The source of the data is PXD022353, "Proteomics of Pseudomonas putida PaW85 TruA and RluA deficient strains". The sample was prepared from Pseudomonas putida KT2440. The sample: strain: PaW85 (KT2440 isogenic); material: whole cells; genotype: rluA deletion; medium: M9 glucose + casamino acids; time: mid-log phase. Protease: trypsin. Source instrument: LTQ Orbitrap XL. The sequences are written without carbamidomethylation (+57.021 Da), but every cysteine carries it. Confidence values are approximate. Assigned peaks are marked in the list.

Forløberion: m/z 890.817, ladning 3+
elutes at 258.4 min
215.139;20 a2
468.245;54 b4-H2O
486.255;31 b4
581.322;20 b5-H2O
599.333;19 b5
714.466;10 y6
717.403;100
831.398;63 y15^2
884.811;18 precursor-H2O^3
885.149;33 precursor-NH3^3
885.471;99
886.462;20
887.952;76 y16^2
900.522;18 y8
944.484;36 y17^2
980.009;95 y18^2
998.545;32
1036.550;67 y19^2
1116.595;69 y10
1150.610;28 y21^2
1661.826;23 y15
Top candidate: ELKDIIAILGMDELSEADKQLVAR, 0.90
Matched intensity: 73%; Bonds covered: 10 of 23; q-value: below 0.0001; Source protein: ATP synthase subunit beta (atpD, Q88BX4); Residues: 368-391; Measured neutral mass: 2669.429 Da